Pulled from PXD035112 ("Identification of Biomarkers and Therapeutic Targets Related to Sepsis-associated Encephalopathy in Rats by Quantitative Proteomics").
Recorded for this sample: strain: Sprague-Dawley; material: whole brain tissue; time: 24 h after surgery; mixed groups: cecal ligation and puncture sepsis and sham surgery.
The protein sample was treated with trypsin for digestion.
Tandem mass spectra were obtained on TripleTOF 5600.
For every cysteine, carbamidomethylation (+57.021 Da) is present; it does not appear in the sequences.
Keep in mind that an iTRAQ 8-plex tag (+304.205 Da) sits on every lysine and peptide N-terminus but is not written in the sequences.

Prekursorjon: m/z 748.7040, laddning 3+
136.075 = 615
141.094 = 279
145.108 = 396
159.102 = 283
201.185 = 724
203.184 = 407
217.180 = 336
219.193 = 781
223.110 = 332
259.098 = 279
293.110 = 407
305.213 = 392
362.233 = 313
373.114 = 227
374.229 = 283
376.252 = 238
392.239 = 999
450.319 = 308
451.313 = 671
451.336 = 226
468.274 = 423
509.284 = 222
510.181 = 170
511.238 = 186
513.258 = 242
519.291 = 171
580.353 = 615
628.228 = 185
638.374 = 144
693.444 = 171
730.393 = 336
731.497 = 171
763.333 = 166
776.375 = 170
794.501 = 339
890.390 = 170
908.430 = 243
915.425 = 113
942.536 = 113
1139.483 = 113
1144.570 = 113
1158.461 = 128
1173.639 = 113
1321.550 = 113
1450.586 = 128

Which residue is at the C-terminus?
That is lysine (K).

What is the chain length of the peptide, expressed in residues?
14 residues long.

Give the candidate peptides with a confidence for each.
SPCDSGYSYETIEK - confident

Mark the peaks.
{"451.31": "y1", "580.35": "y2", "693.44": "y3", "794.50": "y4", "1173.64": "y7", "392.24": "b1", "1321.55": "b9", "1450.59": "b10", "890.39": "b6-H2O", "373.11": "PCD internal", "136.08": "immonium Y"}

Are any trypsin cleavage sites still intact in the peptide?
Zero missed sites.

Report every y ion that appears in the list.
y1, y2, y3, y4 and y7.

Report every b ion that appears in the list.
b1, b9 and b10.